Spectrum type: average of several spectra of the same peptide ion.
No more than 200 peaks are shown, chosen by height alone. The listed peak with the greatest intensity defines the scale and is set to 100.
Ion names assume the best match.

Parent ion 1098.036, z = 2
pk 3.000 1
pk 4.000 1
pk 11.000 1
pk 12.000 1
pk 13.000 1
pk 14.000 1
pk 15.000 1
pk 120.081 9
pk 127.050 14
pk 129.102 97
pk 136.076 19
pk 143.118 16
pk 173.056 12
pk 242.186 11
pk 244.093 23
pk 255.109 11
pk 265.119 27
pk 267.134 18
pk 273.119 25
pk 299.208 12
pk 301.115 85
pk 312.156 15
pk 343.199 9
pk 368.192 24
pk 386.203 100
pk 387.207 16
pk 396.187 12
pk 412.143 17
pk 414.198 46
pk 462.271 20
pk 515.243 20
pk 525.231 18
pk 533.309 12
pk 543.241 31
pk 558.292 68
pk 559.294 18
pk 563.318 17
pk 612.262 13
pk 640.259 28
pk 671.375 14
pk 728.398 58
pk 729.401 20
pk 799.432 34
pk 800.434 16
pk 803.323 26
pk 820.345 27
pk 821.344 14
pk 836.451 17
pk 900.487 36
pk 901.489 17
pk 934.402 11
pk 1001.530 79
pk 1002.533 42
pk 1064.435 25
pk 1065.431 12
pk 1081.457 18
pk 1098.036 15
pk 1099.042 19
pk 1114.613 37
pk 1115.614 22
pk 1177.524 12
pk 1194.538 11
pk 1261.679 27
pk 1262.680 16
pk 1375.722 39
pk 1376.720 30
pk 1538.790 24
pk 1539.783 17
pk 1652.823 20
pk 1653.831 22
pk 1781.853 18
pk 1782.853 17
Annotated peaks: a5 at 386.203 | b4 at 301.115 | y9 at 1001.530 | y4 at 558.292 | y6 at 728.398 | b5 at 414.198 | y9 isotope at 1002.533 | y12 at 1375.722 | y10 at 1114.613 | y8 at 900.487 | y7 at 799.432 | b6 at 543.241 | y12 isotope at 1376.720 | b7-17 at 640.259 | b8 at 820.345 | YT internal at 265.119 | y11 at 1261.679 | b8-17 at 803.323 | a4 at 273.119 | b10-17 at 1064.435 | y13 at 1538.790 | b3 at 244.093 | y10 isotope at 1115.614 | y14 isotope at 1653.831 | a6 at 515.243 | y14 at 1652.823 | y6 isotope at 729.401 | GLKY internal at 462.271 | imm. Y at 136.076 | b10 at 1081.457 | b6-18 at 525.231 | y2 at 267.134 | y4 isotope at 559.294 | y8 isotope at 901.489 | y13 isotope at 1539.783 | y11 isotope at 1262.680 | a5 isotope at 387.207 | y7 isotope at 800.434 | prec^2+ at 1098.036 | b8 isotope at 821.344 | y5 at 671.375 | b2 at 173.056 | b10-17 isotope at 1065.431 | b5-18 at 396.187 | GLK internal at 299.208 | b11-17 at 1177.524 | b11 at 1194.538 | LK internal at 242.186 | TAGL internal at 343.199 | imm. F at 120.081
First choice: N[Deamidated]GAGIENYNFITTAGLKYTF
Confidence in the match: 99%
Calculated mass: 2194.0583 Da; Matched intensity: 81%; Residues the ladder does not order: N1-G2, K17-Y18, T19-F20

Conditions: Sample source (organism): Escherichia coli. Dissociation method: HCD.